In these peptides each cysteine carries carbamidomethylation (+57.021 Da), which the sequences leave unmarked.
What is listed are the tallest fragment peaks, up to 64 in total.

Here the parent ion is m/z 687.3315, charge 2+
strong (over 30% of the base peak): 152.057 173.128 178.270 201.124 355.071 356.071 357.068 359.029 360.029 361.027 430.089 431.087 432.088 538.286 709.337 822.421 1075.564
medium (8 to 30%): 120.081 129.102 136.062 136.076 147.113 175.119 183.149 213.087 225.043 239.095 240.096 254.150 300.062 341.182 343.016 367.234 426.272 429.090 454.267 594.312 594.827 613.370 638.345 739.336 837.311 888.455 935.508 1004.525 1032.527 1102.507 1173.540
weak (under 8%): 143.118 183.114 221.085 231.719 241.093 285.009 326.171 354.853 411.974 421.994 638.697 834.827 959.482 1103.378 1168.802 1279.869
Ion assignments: y1-H2O at 129.102, y1 at 147.113, a2 at 173.128, b2-H2O at 183.114, b2 at 201.124, b3-H2O at 254.150, b4-H3PO4 at 341.182, b5-H3PO4 at 454.267, y11-H3PO4(2+) at 538.286, y6 at 594.312, y12-H3PO4(2+) at 594.827, precursor-H3PO4(2+) at 638.345, y7 at 709.337, y8 at 822.421, y9 at 935.508, y10-H3PO4 at 1004.525, y11-H3PO4 at 1075.564, y10 at 1102.507, y11 at 1173.540
Peptide candidates:
#1 SLAS[+79.9663]ILDSSSSVK (confidence 0.99)
PTMs: phosphorylation on S4
Chemical formula: C54H97N14O25P
Matched intensity: 38%
Bond coverage: 7 of 12
Neutral mass: 1372.648 Da
Order taken from the database: S1-L2, S8-V12

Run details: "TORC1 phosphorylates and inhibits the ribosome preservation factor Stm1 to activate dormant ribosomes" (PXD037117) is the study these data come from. Organisms in this study: Saccharomyces cerevisiae and Homo sapiens. Instrument = Orbitrap Fusion Lumos.